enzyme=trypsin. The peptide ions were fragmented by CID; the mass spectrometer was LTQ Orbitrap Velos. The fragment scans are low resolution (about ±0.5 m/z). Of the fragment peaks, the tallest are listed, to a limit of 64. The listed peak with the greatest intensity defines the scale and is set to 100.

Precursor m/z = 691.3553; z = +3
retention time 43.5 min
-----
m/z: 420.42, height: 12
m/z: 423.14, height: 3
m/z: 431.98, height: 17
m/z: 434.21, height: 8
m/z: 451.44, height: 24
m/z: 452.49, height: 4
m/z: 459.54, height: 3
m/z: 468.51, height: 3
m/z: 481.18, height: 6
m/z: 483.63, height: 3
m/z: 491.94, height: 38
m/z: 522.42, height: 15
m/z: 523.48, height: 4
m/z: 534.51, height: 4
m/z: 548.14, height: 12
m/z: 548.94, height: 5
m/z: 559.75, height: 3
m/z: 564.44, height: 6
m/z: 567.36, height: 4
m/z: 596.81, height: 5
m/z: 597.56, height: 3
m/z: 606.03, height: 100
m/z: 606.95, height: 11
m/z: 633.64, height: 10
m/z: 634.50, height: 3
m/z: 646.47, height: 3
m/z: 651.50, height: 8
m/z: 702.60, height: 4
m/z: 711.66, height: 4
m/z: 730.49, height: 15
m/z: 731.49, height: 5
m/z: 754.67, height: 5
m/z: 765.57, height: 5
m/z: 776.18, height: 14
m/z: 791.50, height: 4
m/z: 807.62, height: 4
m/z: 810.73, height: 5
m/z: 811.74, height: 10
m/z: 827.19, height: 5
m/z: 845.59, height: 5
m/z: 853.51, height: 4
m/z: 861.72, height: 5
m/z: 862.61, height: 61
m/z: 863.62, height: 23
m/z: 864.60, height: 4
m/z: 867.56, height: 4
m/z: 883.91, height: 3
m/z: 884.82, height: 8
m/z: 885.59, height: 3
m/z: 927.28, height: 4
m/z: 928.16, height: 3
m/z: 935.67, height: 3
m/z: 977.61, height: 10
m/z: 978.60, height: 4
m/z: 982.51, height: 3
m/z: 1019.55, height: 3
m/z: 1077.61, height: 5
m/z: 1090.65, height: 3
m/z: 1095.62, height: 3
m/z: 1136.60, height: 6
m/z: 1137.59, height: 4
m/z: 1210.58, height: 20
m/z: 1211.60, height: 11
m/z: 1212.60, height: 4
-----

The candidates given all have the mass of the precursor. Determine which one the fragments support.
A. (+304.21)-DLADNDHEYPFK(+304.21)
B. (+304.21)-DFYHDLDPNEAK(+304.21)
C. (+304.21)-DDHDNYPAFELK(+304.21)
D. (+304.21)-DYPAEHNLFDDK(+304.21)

Best fit: B

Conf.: confident, 99%
Matched peaks:
451.44 → y1
522.42 → y2
651.50 → y3
765.57 → y4
862.61 → y5
431.98 → y5 2+
977.61 → y6
1090.65 → y7
827.19 → y11 2+
420.42 → b1
567.36 → b2
730.49 → b3
867.56 → b4
434.21 → b4 2+
982.51 → b5
491.94 → b5 2+
1095.62 → b6
548.14 → b6 2+
1210.58 → b7
606.03 → b7 2+
776.18 → b10 2+
811.74 → b11 2+
845.59 → y5-NH3
1077.61 → b6-H2O
452.49 → y1 iso1
523.48 → y2 iso1
731.49 → b3 iso1
863.62 → y5 iso1
978.60 → y6 iso1
1211.60 → b7 iso1